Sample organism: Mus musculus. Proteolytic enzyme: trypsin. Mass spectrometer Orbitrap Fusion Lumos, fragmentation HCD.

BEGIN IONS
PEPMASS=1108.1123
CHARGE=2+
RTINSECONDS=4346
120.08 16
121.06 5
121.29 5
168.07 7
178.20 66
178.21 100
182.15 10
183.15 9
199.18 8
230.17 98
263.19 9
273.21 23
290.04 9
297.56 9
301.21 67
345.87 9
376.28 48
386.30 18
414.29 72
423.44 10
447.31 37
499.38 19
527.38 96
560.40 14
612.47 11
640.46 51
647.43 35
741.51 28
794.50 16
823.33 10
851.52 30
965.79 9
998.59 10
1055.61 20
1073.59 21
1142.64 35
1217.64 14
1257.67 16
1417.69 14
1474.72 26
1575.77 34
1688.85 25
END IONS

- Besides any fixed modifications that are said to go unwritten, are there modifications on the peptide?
  Yes, specifically a TMT 6/10/11-plex tag on the N-terminus, carbamidomethylation on C7 and a TMT 6/10/11-plex tag on K17.

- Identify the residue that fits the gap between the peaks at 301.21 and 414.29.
  It works out to 113.08, which fits leucine or isoleucine (L/I) (residue mass 113.08).

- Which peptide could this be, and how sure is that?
  [TMT6plex]-AILITGC[Carbamidomethyl]DSGFGFSLAK[TMT6plex]
Posterior probability: 99%

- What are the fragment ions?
  230.17 = intact tag, 527.38 = b3, 414.29 = b2, 301.21 = b1, 640.46 = b4, 376.28 = y1, 447.31 = y2, 1142.64 = y9, 647.43 = y4, 1575.77 = y13, 851.52 = y6, 741.51 = b5, 1474.72 = y12, 1688.85 = y14, 273.21 = a1, 1073.59 = b8, 1055.61 = y8, 499.38 = a3, 386.30 = a2, 794.50 = y5, 120.08 = Imm-F, 1257.67 = y10, 560.40 = y3, 1417.69 = y11, 1217.64 = b10, 612.47 = a4, 998.59 = y7

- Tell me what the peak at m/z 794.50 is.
  Identity of m/z 794.50: y5 - the last 5 residues (FSLAK), charge 1+.

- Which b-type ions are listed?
  b1, b2, b3, b4, b5, b8 and b10.